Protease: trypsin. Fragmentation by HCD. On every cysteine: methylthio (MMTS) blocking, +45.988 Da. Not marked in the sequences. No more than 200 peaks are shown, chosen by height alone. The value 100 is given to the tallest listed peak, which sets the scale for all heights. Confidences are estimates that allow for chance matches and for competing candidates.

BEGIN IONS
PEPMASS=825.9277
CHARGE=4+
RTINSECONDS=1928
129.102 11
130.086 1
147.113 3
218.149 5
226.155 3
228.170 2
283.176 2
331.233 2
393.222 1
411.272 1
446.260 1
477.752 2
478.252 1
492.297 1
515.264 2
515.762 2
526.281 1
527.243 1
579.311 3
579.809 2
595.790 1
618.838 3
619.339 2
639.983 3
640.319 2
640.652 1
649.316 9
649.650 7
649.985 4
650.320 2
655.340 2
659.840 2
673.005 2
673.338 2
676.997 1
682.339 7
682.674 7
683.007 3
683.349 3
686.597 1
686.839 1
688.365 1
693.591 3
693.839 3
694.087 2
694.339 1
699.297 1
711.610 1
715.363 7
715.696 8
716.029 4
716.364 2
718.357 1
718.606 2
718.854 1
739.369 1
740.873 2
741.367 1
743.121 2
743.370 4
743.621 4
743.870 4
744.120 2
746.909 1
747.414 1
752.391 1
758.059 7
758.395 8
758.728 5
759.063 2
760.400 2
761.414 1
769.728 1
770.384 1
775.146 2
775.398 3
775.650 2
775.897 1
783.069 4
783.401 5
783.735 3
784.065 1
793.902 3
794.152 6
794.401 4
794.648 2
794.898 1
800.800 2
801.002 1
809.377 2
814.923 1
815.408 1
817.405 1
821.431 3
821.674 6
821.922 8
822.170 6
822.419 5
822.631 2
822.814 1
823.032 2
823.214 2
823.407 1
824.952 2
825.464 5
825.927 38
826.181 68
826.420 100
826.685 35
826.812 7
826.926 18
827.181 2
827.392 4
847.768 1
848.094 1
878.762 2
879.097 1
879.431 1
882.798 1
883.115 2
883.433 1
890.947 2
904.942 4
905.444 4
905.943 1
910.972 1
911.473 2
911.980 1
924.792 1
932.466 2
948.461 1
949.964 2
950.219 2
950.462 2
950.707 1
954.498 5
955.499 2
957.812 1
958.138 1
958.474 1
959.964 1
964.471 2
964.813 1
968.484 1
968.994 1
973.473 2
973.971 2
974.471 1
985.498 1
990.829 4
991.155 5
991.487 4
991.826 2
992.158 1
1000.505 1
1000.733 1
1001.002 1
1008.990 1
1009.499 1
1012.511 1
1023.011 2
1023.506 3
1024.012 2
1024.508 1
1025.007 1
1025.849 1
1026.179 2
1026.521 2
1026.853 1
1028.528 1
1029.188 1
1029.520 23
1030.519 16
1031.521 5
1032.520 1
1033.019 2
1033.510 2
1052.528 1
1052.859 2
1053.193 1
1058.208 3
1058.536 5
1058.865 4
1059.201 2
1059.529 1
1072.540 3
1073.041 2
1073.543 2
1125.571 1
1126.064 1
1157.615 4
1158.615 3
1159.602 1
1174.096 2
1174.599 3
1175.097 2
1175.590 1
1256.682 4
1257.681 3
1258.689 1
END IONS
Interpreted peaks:
  826.18 precursor(4+) 13C
  825.93 precursor(4+)
  1029.52 y10
  1030.52 y10 13C
  129.10 y1-H2O
  649.32 b19(3+)
  715.70 b21(3+) 13C
  758.40 b22(3+) 13C
  821.92 precursor-NH3(4+) 13C
  682.34 b20(3+)
  649.65 b19(3+) 13C
  682.67 b20(3+) 13C
  758.06 b22(3+)
  715.36 b21(3+)
  821.67 precursor-NH3(4+)
  822.17 precursor-NH3(4+) 13C2
  794.15 y31(4+) 13C
  1058.54 y31(3+) 13C
  218.15 y2
  1031.52 y10 13C2
  758.73 b22(3+) 13C2
  822.42 precursor-NH3(4+) 13C3
  991.16 b29(3+) 13C
  954.50 b9
  783.40 y23(3+) 13C
  794.40 y31(4+) 13C2
  716.03 b21(3+) 13C2
  649.99 b19(3+) 13C2
  1157.62 y11
  991.49 b29(3+) 13C2
  1256.68 y12
  783.07 y23(3+)
  905.44 b18(2+) 13C
  904.94 b18(2+)
  1058.87 y31(3+) 13C2
  990.83 b29(3+)
  683.01 b20(3+) 13C2
  1158.62 y11 13C
  1257.68 y12 13C
  147.11 y1
  1023.51 b20(2+) 13C
  1174.60 y23(2+) 13C
  226.16 b2
  793.90 y31(4+)
  579.31 y11(2+)
  783.74 y23(3+) 13C2
  618.84 b12(2+)
  1058.21 y31(3+)
  1072.54 b21(2+)
  759.06 b22(3+) 13C3
  331.23 y3
  515.26 y10(2+)
  1174.10 y23(2+)
  1073.04 b21(2+) 13C
  650.32 b19(3+) 13C3
  1059.20 y31(3+) 13C3
  973.47 b19(2+)
  1175.10 y23(2+) 13C2
  716.36 b21(3+) 13C3
  579.81 y11(2+) 13C
  228.17 int. VK
  1026.18 y30(3+) 13C
  477.75 b9(2+)
  794.65 y31(4+) 13C3
  973.97 b19(2+) 13C
  955.50 b9 13C
  1023.01 b20(2+)
  655.34 b6
  283.18 b3
  740.87 b14(2+)
  991.83 b29(3+) 13C3
  1024.01 b20(2+) 13C2
  932.47 y9
  1073.54 b21(2+) 13C2
  964.47 b19-H2O(2+)
  1026.52 y30(3+) 13C2
  1033.02 y20(2+)
  515.76 y10(2+) 13C
  809.38 b8-NH3
  911.47 y18(2+) 13C
  619.34 b12(2+) 13C
  968.99 y19(2+) 13C
  905.94 b18(2+) 13C2
  1025.85 y30(3+)
  747.41 y14(2+) 13C
  968.48 y19(2+)
  1024.51 b20(2+) 13C3
  974.47 b19(2+) 13C2
  1258.69 y12 13C2
  910.97 y18(2+)
  526.28 b10(2+)
  527.24 int. PGKED
  746.91 y14(2+)
  784.07 y23(3+) 13C3
  1026.85 y30(3+) 13C3
  1125.57 y22(2+)
  1126.06 y22(2+) 13C
  411.27 b4
  130.09 y1-NH3
  478.25 b9(2+) 13C
  847.77 b25(3+)
  393.22 int. GVHV
  446.26 y4
  911.98 y18(2+) 13C2
  1032.52 y10 13C3
  1175.59 y23(2+) 13C3
Interpretation: KPGKEDGNKPGKEDGN(+0.98)GVHVVKPGDTVNDIAK
Confidence: 90%
Competing matches: n/a
Modifications: deamidation on N16; Mass error: +2.1 ppm; Bonds covered: 21 of 31; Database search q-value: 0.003; Protein: Immunoglobulin G-binding protein A (spa, P38507); Measured neutral mass: 3299.682 Da